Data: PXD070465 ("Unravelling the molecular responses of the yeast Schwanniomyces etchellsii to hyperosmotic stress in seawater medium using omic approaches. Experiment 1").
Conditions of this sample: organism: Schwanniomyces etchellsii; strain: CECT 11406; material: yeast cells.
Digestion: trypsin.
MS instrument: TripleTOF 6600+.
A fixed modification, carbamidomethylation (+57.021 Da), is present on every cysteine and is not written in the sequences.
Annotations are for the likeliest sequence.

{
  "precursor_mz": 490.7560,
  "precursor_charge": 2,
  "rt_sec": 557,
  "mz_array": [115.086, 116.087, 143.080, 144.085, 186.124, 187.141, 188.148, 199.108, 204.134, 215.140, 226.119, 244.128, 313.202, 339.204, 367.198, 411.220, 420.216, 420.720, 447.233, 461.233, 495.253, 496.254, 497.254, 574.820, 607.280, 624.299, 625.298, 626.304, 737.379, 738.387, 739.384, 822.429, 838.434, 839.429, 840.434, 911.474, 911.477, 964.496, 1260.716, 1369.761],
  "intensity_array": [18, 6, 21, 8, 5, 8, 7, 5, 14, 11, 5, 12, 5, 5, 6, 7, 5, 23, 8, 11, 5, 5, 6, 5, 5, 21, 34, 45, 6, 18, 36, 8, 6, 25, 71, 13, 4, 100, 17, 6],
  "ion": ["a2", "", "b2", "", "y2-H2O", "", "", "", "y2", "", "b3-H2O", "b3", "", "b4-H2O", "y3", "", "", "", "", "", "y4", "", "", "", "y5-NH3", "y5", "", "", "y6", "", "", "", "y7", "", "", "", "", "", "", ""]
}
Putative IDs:
* AATLEQYGK (prob. 99%)
Mods: none
Formula: C43H69N11O15
Calculated monoisotopic mass: 979.4975 Da
Error: -0.0 ppm
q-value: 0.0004
Stretches of unproven order: G8-K9